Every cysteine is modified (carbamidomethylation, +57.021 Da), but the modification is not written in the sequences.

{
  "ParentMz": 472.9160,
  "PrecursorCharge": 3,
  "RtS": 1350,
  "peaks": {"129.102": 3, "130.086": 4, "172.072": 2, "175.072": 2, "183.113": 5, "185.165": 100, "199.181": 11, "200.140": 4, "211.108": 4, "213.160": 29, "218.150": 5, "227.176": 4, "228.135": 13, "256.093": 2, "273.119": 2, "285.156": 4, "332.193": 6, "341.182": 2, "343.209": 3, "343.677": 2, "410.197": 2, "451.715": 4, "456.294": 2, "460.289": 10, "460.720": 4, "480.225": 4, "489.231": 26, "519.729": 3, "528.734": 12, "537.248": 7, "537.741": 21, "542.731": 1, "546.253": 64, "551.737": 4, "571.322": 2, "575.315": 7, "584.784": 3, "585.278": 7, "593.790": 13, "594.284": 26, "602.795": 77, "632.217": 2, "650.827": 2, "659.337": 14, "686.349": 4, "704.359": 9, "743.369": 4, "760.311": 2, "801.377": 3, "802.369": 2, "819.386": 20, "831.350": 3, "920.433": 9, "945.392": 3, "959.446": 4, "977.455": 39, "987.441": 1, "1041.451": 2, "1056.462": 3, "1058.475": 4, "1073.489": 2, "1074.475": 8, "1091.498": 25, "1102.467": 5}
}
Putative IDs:
- VIINGTDEDKNAK (99%)
Modified residues: none; Monoisotopic mass: 1415.7256 Da; Share of listed intensity explained: 88%; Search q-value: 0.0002; Source protein: YvlB/LiaX N-terminal domain-containing protein (cbdbA565, A0A916KM28); Neutral mass: 1415.726 Da; Order taken from the database: A12-K13
Interpreted peaks: 218.150 y2 +AK; 332.193 y3 +N; 460.289 y4 +K; 575.315 y5 +D; 704.359 y6 +E; 819.386 y7 +D; 410.197 y7++; 920.433 y8 +T; 460.720 y8++; 977.455 y9 +G; 489.231 y9++; 1091.498 y10 +N; 546.253 y10++; 602.795 y11++ +I; 659.337 y12++ +I; 213.160 b2 +VI; 129.102 y1-H2O; 130.086 y1-NH3; 200.140 y2-H2O; 686.349 y6-H2O; 343.677 y6-H2O++; 801.377 y7-H2O; 451.715 y8-H2O++; 959.446 y9-H2O; 480.225 y9-H2O++; 1073.489 y10-H2O; 1074.475 y10-NH3; 537.248 y10-H2O++; 537.741 y10-NH3++; 593.790 y11-H2O++; 594.284 y11-NH3++; 650.827 y12-NH3++; 185.165 a2; 172.072 internal NG; 199.181 internal II-CO; 227.176 internal II; 228.135 internal IN; 273.119 internal NGT; 285.156 internal ING
Probably mixed in: DSGDDLPAR/2 at m/z 473.22, with 343.209 y3; 456.294 y4; 571.322 y5; 743.369 y7

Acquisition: Organism(s): Dehalococcoides mccartyi CBDB1. The study examines how the proteome and the lysine acetylome of the organohalide-respiring bacterium Dehalococcoides mccartyi strain CBDB1 change across growth phases when it grows on 1,2,3-trichlorobenzene. Triplicate cultures were harvested in exponential and stationary phase. A second experiment also covered the inoculum and a control culture without electron acceptor, alongside transcript quantification of reductive dehalogenase genes. Experimental condition: strain: CBDB1; material: cells; medium: carbonate-buffered synthetic medium with acetate, hydrogen and 1,2,3-trichlorobenzene. Enzyme: trypsin.